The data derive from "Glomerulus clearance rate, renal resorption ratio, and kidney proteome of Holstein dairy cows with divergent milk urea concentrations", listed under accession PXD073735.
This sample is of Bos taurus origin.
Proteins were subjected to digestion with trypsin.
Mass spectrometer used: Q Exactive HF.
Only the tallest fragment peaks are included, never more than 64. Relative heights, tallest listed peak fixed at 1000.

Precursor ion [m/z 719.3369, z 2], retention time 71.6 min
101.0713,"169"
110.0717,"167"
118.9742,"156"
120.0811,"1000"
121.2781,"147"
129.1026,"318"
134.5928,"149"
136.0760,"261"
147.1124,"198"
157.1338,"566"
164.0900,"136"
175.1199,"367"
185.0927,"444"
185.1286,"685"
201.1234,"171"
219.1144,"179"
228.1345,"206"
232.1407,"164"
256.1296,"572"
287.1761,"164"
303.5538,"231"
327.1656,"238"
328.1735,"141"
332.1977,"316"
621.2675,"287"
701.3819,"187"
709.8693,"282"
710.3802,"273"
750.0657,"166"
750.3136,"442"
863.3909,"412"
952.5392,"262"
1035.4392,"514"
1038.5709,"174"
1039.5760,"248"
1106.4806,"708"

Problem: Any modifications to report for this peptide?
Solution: No, there is none to report.

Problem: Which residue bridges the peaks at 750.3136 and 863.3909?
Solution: They sit 113.0773 apart, and that matches leucine or isoleucine (L/I) (residue mass 113.0841).

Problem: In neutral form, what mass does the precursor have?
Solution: The m/z less the proton mass (1.00728), all multiplied by 2, is 1436.659 Da.

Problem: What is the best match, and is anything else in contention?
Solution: ALFAGDLEEMEGR 99%

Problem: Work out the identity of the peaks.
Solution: Imm-F at 120.0811 | a2 at 157.1338 | y1 at 175.1199 | b2 at 185.1286 | internal-FA at 219.1144 | y2 at 232.1407 | b3 at 332.1977 | y5 at 621.2675 | y6 at 750.3136 | y7 at 863.3909 | y9 at 1035.4392 | y10 at 1106.4806

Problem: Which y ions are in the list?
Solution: y1, y2, y5, y6, y7, y9 and y10.

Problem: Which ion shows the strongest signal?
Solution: What appears at m/z 120.0811 is Imm-F, namely the immonium ion of phenylalanine.

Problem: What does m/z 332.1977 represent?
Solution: The ion observed at m/z 332.1977 is b3. It represents the first 3 residues (ALF), charge 1+.

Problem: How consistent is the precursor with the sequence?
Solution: The error is -0.9 ppm relative to the theoretical m/z of 719.3376.